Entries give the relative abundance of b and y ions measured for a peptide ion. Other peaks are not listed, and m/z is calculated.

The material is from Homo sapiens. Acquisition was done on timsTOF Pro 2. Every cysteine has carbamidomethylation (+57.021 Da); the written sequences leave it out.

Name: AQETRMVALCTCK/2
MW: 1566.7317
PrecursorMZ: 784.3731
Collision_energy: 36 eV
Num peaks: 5
408.191 69 y3
568.222 93 y4
816.403 100 b7
1000.524 65 b9
1421.633 49 b12

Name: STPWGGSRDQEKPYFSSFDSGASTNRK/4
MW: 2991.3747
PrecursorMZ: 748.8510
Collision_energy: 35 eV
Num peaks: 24
286.140 27 b3
338.690 31 y6²⁺
367.201 46 y7²⁺
410.717 19 y8²⁺
468.231 34 y9²⁺
472.219 20 b4
518.305 29 y4
541.765 26 y10²⁺
585.281 37 y11²⁺
586.262 45 b6
601.265 24 b11²⁺
605.337 16 y5
676.374 19 y6
702.331 100 y13²⁺
733.395 31 y7
783.863 32 y14²⁺
820.427 19 y8
832.389 63 y15²⁺
935.454 27 y9
944.422 18 b9
1086.985 23 b19²⁺
1159.011 29 b21²⁺
1329.618 16 b12
1403.655 36 y13

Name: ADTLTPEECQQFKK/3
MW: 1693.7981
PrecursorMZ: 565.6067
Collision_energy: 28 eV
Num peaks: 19
275.208 20 y2
288.119 27 b3
419.716 29 y6²⁺
484.237 21 y7²⁺
502.251 22 b5
548.758 31 y8²⁺
550.335 27 y4
597.285 100 y9²⁺
599.304 8 b6
647.808 40 y10²⁺
678.393 22 y5
704.350 21 y11²⁺
754.874 28 y12²⁺
812.388 27 y13²⁺
838.424 20 y6
967.467 16 y7
1096.509 14 y8
1193.562 16 y9
1294.610 9 y10

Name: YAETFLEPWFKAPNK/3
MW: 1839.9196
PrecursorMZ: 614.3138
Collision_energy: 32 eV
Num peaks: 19
235.108 49 b2
358.208 71 y3
364.150 43 b3
429.246 25 y4
465.198 42 b4
494.274 32 y8²⁺
557.341 35 y5
558.795 49 y9²⁺
612.266 21 b5
615.338 10 y10²⁺
688.872 51 y11²⁺
704.409 5 y6
739.396 40 y12²⁺
803.917 100 y13²⁺
839.435 62 y14²⁺
890.488 24 y7
987.541 73 y8
1116.584 28 y9
1229.668 28 y10

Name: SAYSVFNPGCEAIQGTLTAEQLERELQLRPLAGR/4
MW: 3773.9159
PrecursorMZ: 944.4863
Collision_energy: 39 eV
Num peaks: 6
322.140 83 b3
409.172 83 b4
508.240 69 b5
655.309 56 b6
769.352 100 b7
923.426 83 b9

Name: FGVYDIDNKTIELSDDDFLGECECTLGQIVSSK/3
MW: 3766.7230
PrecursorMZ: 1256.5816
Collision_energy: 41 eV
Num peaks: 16
420.245 54 y4
533.329 74 y5
582.256 69 b5
718.409 84 y7
831.493 96 y8
840.900 28 y15²⁺
971.948 97 y17²⁺
1044.476 100 b18²⁺
1092.572 73 y10
1130.491 54 y20²⁺
1194.050 96 b21²⁺
1251.554 100 y22²⁺
1338.587 64 b23²⁺
1381.645 41 y12
1418.602 67 b24²⁺
1479.689 45 y26²⁺

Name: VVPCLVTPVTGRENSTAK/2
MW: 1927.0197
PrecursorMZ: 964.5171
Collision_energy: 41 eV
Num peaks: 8
569.312 86 b5
668.380 60 b6
769.428 100 b7
862.438 99 y8
965.549 79 b9
1159.607 79 y11
1260.654 56 y12
1632.837 50 y15

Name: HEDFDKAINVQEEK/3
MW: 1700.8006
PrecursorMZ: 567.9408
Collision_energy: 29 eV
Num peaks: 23
267.109 9 b2
276.155 68 y2
382.136 43 b3
405.198 30 y3
422.185 51 b7²⁺
478.727 55 b8²⁺
529.204 39 b4
529.796 46 y9²⁺
533.257 24 y4
535.749 41 b9²⁺
585.283 52 b10²⁺
632.325 25 y5
644.231 100 b5
660.843 37 y11²⁺
713.833 22 b12²⁺
718.357 39 y12²⁺
746.368 72 y6
772.326 28 b6
778.355 51 b13²⁺
782.878 50 y13²⁺
843.363 39 b7
859.452 67 y7
930.489 27 y8

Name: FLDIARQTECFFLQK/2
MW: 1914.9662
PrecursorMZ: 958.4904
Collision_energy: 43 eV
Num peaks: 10
388.255 98 y3
535.324 72 y4
560.308 58 b5
682.392 35 y5
716.409 65 b6
842.423 100 y6
844.468 48 b7
945.515 59 b8
1200.572 30 y9
1381.657 77 b11

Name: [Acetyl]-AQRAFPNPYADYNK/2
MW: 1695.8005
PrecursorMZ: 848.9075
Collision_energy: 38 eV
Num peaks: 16
261.156 71 y2
398.215 56 b3
424.219 59 y3
539.246 55 y4
610.283 38 y5
616.320 55 b5
827.416 71 b7
870.399 50 y7
924.469 57 b8
984.442 36 y8
1081.495 100 y9
1087.532 36 b9
1158.569 36 b10
1273.596 56 b11
1436.659 38 b12
1455.702 27 y12

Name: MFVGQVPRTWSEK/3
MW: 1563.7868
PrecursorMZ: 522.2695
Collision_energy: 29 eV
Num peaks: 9
363.187 58 y3
565.801 69 y9²⁺
643.846 100 y11²⁺
717.380 76 y12²⁺
806.416 15 y6
903.468 45 y7
915.487 17 b8
1002.537 32 y8
1187.617 31 y10

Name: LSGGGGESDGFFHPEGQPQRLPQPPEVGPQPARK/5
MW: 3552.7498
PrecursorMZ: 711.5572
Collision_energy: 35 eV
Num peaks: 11
377.222 100 y7²⁺
471.304 30 y4
588.330 71 y11²⁺
696.415 36 y6
753.437 47 y7
852.505 6 y8
964.401 87 b11
1078.600 58 y10
1153.622 53 y21²⁺
1175.653 49 y11
1513.849 6 y14

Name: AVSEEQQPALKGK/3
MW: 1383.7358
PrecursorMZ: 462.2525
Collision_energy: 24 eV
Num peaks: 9
332.229 91 y3
516.350 52 y5
564.306 100 y10²⁺
607.822 82 y11²⁺
613.403 77 y6
741.462 62 y7
869.520 42 y8
998.563 42 y9
1127.605 82 y10